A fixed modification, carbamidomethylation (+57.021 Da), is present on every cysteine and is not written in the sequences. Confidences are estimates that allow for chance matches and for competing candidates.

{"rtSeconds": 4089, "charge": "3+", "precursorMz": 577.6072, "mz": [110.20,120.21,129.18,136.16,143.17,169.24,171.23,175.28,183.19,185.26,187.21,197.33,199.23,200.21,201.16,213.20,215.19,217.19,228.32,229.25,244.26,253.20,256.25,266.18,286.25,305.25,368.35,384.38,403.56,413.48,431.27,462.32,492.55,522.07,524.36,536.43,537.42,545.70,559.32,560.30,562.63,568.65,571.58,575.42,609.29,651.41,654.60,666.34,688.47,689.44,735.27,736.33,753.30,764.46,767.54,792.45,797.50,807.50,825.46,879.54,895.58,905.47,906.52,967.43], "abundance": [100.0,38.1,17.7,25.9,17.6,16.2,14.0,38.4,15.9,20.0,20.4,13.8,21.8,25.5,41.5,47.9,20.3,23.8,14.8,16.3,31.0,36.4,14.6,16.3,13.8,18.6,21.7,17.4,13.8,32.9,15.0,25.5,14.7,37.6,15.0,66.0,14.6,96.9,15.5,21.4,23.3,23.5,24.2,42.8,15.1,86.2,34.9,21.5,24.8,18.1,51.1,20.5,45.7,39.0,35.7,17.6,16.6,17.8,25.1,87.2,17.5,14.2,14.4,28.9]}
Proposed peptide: HQNNDGSVDIDTLFR - high
Precursor mass error: -1.3 ppm; Intensity explained: 36%; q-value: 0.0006; Neutral mass: 1729.800 Da; Order taken from the database: N3-D5, T12-F14
Fragment ions:
- y1, 175.28
- y4, 536.43
- y5, 651.41
- y6, 764.46
- y7, 879.54
- y14++, 797.50
- b2, 266.18
- b5, 609.29
- b6, 666.34
- b7, 753.30
- b9, 967.43
- b7-H2O++, 368.35
- y2-NH3 or b5++, 305.25
- Imm-H, 110.20
- Imm-F, 120.21
- y4 iso1, 537.42

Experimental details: Conditions of this sample: organism: Salmonella enterica serovar Typhimurium; material: cells; medium: M9CA medium with glucose. Peptides were produced with trypsin as the protease. Run on Orbitrap Fusion Lumos. Low-resolution MS/MS; allow 0.5 m/z on fragment masses.